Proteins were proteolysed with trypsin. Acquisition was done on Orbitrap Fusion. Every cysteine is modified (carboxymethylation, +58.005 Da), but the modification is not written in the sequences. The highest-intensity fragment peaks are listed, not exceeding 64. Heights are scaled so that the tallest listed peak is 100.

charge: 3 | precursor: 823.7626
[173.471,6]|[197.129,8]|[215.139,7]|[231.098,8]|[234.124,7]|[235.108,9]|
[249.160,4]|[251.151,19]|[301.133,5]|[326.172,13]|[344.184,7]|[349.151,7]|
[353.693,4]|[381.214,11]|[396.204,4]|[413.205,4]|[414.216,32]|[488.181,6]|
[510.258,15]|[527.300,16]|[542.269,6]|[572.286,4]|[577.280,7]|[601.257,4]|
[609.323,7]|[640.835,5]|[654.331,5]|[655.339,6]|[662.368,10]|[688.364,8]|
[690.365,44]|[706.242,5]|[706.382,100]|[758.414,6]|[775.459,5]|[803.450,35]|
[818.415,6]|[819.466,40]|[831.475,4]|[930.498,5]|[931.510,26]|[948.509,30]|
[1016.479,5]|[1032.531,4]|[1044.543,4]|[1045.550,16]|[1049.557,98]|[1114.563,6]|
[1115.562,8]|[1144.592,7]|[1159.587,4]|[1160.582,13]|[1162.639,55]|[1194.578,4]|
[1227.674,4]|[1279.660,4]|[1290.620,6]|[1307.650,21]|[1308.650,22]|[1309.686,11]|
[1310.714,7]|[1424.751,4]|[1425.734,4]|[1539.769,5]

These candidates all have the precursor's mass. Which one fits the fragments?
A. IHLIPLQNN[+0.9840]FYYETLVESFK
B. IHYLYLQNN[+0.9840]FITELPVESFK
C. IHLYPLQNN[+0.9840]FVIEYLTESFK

IHYLYLQNN[+0.9840]FITELPVESFK, choice B. Tally of matched b and y ions: 5 for A, 20 for B and 6 for C.

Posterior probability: 90%
Runners-up: IHYLYLQN[+0.9840]NFITELPVESFK 5%
Annotation (first sequence):
381.21,y3
510.26,y4
609.32,y5
706.38,y6
353.69,y6²⁺
819.47,y7
948.51,y8
1049.56,y9
1162.64,y10
1424.75,y12
251.15,b2
414.22,b3
527.30,b4
690.37,b5
803.45,b6
931.51,b7
1045.55,b8
1160.58,b9
1307.65,b10
654.33,b10²⁺
688.36,y6-H2O
930.50,y8-H2O
1032.53,y9-NH3
396.20,b3-H2O
572.29,b9-NH3²⁺
1290.62,b10-NH3
662.37,a5
775.46,a6
1279.66,a10
197.13,internal PV
215.14,internal IT
231.10,internal TE
235.11,internal SF
301.13,internal HY
326.17,internal PVE
344.18,internal ITE
413.21,internal PVES
577.28,internal HYLY
1308.65,b10 13C